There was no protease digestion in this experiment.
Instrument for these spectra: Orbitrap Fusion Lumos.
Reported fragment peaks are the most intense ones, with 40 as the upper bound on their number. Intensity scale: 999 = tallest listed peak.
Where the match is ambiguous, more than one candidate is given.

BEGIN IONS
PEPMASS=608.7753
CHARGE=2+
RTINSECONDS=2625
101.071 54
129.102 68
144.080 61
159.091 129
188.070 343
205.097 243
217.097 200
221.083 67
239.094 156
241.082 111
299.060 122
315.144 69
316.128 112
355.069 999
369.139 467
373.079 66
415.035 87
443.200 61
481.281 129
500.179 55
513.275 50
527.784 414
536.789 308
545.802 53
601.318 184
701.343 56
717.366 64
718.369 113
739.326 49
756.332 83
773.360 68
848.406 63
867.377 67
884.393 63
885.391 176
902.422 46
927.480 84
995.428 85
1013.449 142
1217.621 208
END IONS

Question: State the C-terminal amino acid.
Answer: It is tryptophan (W).

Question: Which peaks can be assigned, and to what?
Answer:
y1 +W: 205.097
y5: 717.366
y6 +M: 848.406
b2 +(pyro)-QE: 241.082
b3 +Q: 369.139
b4 +M: 500.179
b6 +KQ: 756.332
b7 +Q: 884.393
y2-H2O: 315.144
y2-NH3: 316.128
y3-H2O: 443.200
b8-NH3: 995.428
internal KQQQ: 513.275
imm(Q): 101.071
imm(W): 159.091

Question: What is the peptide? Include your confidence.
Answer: (pyro)-QEQMKQQQW (near certain, 99%)